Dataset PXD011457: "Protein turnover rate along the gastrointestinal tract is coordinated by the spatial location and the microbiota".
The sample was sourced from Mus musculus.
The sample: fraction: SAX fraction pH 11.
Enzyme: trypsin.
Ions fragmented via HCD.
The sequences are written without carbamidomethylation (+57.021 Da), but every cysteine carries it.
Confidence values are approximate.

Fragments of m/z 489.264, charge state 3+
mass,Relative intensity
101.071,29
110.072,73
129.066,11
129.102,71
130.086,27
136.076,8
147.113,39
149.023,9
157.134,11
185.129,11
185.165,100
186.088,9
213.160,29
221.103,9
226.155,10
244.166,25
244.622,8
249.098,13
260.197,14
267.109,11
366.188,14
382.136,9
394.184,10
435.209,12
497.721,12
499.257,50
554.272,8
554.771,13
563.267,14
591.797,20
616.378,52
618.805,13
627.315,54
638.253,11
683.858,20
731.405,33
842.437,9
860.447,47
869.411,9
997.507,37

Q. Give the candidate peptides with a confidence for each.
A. VLAGQHEDARELK, 0.99

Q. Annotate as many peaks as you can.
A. 101.07 imm. Q | 110.07 imm. H | 129.07 internal AG | 129.10 y_1-H2O | 130.09 y_1-NH3 | 147.11 y_1 | 157.13 internal LA-CO | 185.13 internal LA | 185.17 a_2 | 186.09 internal GQ | 213.16 b_2 | 249.10 internal HE-H2O | 260.20 y_2 | 267.11 internal HE | 382.14 internal HED | 394.18 internal AGQH | 499.26 y_8++ | 554.77 y_9-NH3++ | 591.80 y_10++ | 616.38 y_5 | 618.81 y_11-NH3++ | 627.32 y_11++ | 683.86 y_12++ | 731.41 y_6 | 842.44 y_7-H2O | 860.45 y_7 | 997.51 y_8

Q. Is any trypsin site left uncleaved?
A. The missed-cleavage count is 1, with no cut after R10.

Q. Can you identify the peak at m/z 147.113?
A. That's y_1 at m/z 147.113, in other words the last residue (K), charge 1+.

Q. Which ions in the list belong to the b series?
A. b2.